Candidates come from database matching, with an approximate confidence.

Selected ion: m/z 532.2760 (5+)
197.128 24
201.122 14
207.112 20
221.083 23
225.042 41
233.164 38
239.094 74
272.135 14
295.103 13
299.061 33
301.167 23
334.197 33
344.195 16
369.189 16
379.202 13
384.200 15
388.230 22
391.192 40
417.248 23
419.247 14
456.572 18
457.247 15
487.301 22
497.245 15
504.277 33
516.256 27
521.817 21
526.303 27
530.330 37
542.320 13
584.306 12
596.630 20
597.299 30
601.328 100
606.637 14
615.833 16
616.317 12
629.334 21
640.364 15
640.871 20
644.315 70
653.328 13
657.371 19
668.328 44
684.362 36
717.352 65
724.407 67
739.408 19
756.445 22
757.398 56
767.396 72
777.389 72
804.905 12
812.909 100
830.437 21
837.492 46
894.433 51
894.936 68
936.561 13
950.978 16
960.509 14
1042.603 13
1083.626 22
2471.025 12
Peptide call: LFRPDQIYAGEHNRPYVPLSER 99%
Theoretical neutral mass: 2656.3510 Da
Share of listed intensity explained: 42%
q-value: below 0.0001
Neutral mass: 2656.344 Da
Order not fixed by the main ion series: L1-D5, G10-E11, N13-R14, P15-Y16, S20-R22
Labelled peaks:
197.128 24 unassigned
201.122 14 unassigned
207.112 20 unassigned
221.083 23 unassigned
225.042 41 unassigned
233.164 38 a2
239.094 74 unassigned
272.135 14 unassigned
295.103 13 unassigned
299.061 33 unassigned
301.167 23 y5++
334.197 33 unassigned
344.195 16 unassigned
369.189 16 int. RPD
379.202 13 b6++
384.200 15 unassigned
388.230 22 unassigned
391.192 40 y3
417.248 23 unassigned
419.247 14 unassigned
456.572 18 y11+++
457.247 15 unassigned
487.301 22 unassigned
497.245 15 int. RPDQ
504.277 33 y4
516.256 27 int. FRPD
521.817 21 unassigned
526.303 27 unassigned
530.330 37 unassigned
542.320 13 unassigned
584.306 12 y5-NH3
596.630 20 y15+++
597.299 30 unassigned
601.328 100 y5
606.637 14 unassigned
615.833 16 y10++
616.317 12 unassigned
629.334 21 b5
640.364 15 unassigned
640.871 20 unassigned
644.315 70 unassigned
653.328 13 b16+++
657.371 19 unassigned
668.328 44 unassigned
684.362 36 y11++
717.352 65 unassigned
724.407 67 unassigned
739.408 19 unassigned
756.445 22 unassigned
757.398 56 b6
767.396 72 unassigned
777.389 72 y13++
804.905 12 unassigned
812.909 100 y14++
830.437 21 unassigned
837.492 46 unassigned
894.433 51 y15++
894.936 68 y15++ M+1
936.561 13 unassigned
950.978 16 y16++
960.509 14 y8
1042.603 13 unassigned
1083.626 22 unassigned
2471.025 12 unassigned
Likely interfering peptide: KGQPVFVLGHLLER (3+), giving 530.330 = y4; 657.371 = b6; 724.407 = y6; 837.492 = y7; 936.561 = y8; 1083.626 = y9

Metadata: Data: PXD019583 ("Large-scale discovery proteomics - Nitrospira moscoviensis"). Taxon: Nitrospira moscoviensis. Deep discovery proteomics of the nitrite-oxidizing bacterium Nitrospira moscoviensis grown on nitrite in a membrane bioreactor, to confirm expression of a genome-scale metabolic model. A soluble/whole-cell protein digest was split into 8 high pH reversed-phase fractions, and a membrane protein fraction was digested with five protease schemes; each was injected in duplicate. Sample conditions: run type: fraction series; strain: M-1; genome: NZ_CP011801.1; material: cells; medium: NOB mineral salts medium with nitrite; setting: membrane bioreactor, steady state; extract: soluble protein fraction, high pH reversed-phase fractionated; fraction: high pH fraction 8. Protease: trypsin. Acquisition instrument: Q Exactive.